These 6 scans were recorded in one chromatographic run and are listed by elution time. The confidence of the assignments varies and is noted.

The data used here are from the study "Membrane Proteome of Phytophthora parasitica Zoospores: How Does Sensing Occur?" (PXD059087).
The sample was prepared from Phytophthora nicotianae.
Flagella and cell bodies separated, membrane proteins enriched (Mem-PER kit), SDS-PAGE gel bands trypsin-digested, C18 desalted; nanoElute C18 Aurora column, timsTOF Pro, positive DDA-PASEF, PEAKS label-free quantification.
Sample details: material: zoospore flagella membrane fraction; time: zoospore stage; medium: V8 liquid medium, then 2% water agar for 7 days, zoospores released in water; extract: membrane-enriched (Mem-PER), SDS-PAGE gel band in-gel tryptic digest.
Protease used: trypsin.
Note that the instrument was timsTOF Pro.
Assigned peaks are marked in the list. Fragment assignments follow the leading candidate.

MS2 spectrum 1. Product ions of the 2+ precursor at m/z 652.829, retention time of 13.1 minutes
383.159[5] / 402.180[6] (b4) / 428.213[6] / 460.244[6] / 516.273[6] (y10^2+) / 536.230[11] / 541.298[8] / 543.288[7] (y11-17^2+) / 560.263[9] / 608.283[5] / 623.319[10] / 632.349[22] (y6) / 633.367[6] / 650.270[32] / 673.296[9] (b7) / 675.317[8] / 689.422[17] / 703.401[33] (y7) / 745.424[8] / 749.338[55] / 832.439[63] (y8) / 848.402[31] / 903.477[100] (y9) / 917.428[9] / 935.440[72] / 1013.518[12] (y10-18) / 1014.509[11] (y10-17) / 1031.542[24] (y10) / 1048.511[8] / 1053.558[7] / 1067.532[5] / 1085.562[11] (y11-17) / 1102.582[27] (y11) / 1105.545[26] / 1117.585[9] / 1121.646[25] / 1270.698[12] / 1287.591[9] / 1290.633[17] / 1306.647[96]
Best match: AMAQAEAAE(me)TAVK - medium, 80%
Neutral mass: 1303.643 Da

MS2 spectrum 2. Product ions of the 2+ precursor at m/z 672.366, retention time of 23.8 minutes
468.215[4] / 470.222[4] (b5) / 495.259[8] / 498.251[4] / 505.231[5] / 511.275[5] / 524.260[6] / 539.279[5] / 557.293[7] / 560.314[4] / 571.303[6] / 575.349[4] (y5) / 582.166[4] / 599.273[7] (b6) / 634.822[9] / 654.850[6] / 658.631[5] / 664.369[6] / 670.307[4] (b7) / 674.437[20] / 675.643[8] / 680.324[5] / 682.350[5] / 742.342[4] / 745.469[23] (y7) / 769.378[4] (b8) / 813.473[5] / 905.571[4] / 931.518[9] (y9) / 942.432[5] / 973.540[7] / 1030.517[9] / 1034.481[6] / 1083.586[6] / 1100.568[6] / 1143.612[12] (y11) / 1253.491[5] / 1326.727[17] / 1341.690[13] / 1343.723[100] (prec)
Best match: SLET(-h2o)GEAVVLTSR - low, 45%; alternatively SLE(-h2o)TGEAVVLTSR - very low, 25%; alternatively S(-h2o)LETGEAVVLTSR - very low, 15%
The peaks do not settle the modification site.
Neutral mass: 1342.717 Da

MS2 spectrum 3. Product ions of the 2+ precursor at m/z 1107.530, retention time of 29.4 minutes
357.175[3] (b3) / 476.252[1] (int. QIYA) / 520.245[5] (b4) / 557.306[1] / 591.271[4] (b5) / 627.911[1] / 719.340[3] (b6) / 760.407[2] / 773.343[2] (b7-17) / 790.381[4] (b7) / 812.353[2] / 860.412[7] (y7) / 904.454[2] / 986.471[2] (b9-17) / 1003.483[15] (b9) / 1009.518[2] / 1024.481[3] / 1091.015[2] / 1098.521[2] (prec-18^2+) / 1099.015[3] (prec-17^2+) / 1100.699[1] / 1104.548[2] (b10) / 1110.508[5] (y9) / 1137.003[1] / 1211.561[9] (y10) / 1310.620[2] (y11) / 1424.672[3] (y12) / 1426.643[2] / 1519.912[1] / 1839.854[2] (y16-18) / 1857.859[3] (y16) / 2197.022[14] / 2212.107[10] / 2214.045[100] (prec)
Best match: DQIYAQANVTSYNEDDLVR - high, 99%
Neutral mass: 2213.045 Da
Termini: one end was not made by the enzyme

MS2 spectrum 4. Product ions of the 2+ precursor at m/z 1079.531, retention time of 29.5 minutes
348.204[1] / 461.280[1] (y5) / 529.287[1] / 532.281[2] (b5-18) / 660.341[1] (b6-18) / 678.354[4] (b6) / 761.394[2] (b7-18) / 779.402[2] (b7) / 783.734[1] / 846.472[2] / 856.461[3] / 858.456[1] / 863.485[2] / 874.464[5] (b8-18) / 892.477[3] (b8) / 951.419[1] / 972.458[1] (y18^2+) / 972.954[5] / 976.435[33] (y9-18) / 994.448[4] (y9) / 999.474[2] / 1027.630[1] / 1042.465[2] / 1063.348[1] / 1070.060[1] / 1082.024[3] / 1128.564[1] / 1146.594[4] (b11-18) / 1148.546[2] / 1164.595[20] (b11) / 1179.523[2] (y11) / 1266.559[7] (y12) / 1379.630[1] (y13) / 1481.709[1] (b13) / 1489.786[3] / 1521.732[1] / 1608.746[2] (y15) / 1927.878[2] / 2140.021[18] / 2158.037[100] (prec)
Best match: TISTFQTISNAW(ox)DESLGGSK - low, 40%
Neutral mass: 2157.047 Da

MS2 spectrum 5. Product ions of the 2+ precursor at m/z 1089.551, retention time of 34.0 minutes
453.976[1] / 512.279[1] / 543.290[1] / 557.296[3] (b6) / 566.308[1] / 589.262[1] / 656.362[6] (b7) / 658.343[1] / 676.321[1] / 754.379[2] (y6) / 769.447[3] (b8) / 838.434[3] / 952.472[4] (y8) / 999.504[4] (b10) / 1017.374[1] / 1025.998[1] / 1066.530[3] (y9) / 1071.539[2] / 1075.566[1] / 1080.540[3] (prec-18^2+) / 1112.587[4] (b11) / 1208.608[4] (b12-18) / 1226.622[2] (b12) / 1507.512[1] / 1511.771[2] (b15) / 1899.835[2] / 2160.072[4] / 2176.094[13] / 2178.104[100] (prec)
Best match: IGASEVVLDDLNPTSTYEVR - fairly high, 90%
Neutral mass: 2177.087 Da
Termini: one end was not made by the enzyme

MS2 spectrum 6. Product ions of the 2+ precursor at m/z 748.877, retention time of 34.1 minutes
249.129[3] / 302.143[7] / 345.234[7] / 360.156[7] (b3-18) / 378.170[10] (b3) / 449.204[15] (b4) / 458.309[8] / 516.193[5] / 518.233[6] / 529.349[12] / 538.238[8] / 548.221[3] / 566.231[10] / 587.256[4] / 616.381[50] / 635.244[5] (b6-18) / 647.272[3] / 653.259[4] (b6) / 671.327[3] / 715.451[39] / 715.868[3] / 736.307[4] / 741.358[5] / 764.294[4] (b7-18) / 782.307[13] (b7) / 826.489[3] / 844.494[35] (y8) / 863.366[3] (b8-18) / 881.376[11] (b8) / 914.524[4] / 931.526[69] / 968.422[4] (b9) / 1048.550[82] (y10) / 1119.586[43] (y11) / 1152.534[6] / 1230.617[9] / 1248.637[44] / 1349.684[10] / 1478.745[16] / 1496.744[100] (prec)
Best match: TM(diox)LAM(ox)GEVSAPTLK - very low, 25%; alternatively TM(diox)LAM(ox)GESVAPTLK - very low, 15%
These differ by one swap of neighbours.
Neutral mass: 1495.739 Da